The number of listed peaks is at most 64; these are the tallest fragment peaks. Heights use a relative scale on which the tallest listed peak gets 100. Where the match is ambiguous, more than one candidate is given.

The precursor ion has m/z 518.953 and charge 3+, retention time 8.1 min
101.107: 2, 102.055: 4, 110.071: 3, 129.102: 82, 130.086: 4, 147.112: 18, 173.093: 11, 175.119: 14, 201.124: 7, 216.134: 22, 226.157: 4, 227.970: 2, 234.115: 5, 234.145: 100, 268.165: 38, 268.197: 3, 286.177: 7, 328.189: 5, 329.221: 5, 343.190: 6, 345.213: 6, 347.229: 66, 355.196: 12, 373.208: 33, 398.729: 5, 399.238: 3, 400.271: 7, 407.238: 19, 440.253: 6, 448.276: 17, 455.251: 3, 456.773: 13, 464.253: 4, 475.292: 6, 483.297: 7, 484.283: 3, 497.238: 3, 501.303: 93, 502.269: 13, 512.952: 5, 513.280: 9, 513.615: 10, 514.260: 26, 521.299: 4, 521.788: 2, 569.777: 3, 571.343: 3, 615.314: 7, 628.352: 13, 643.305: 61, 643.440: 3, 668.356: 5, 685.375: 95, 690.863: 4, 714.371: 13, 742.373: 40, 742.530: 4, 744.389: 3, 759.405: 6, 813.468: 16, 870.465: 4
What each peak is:
685.375,y7
643.305,b5
742.373,b6
514.260,b4
407.238,y8²⁺
813.468,y8
175.119,y1
628.352,y6
456.773,y9²⁺
513.615,prec-NH3³⁺ 13C
513.280,prec-NH3³⁺
400.271,y3
343.190,y7²⁺
398.729,y8-NH3²⁺
668.356,y7-NH3
512.952,prec-H2O³⁺
521.299,y10²⁺
102.055,immonium E
464.253,b8²⁺
870.465,b7
690.863,b13²⁺
497.238,b4-NH3
569.777,b11-NH3²⁺
399.238,b3
101.107,immonium K
Best hit: RLEDEVKGGGNPKR
Confidence in the match: 0.99
Molecular formula: C64H111N23O22
Share of listed intensity explained: 38%
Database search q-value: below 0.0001
From protein: Phosphoenolpyruvate carboxykinase [GTP] (pckG, B2URF0)
Taxon: Akkermansia muciniphila
Residues whose order the peaks leave open: R1-E3, G9-N11, P12-K13

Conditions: The sample comes from Akkermansia muciniphila ATCC BAA-835. Sample details: strain: MucT (ATCC BAA-835); material: cells; medium: basal medium; treatment: vehicle control; time: 12 h. Peptides were generated by digestion with trypsin. Fragmentation by HCD; spectra measured on Orbitrap Exploris 480.